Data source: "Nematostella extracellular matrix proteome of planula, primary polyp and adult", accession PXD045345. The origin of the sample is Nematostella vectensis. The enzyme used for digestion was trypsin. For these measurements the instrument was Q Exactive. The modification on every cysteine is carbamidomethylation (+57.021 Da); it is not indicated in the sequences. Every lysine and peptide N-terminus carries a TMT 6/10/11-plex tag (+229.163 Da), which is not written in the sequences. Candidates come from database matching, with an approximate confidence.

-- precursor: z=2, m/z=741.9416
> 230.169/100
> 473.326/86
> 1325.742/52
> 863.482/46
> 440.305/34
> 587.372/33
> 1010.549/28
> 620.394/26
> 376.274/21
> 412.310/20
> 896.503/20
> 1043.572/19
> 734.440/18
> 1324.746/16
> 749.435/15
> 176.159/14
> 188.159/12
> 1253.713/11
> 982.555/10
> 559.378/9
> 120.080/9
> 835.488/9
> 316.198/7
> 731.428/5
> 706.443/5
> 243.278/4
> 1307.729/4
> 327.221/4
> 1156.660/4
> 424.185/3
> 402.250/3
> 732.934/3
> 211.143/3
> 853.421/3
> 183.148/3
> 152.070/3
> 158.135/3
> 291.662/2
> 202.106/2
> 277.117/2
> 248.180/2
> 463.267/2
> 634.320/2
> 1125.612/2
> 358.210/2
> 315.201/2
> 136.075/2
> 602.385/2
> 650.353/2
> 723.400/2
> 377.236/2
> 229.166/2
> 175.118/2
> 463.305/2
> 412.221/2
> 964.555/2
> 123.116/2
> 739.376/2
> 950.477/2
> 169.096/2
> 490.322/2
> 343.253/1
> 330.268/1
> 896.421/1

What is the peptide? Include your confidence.
PLFFEFPK (high)

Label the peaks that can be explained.
F immonium: 120.08
intact tag: 230.17
int. FE: 277.12
b1: 327.22
y1: 376.27
a2: 412.31
int. FFE: 424.19
b2: 440.31
y2: 473.33
a3: 559.38
b3: 587.37
y3-H2O: 602.39
y3: 620.39
a4: 706.44
y4-H2O: 731.43
parent-H2O++: 732.93
b4: 734.44
y4: 749.44
a5: 835.49
b5: 863.48
y5: 896.50
a6: 982.56
b6: 1010.55
y6: 1043.57
y7: 1156.66

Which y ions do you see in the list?
y1, y2, y3, y4, y5, y6 and y7.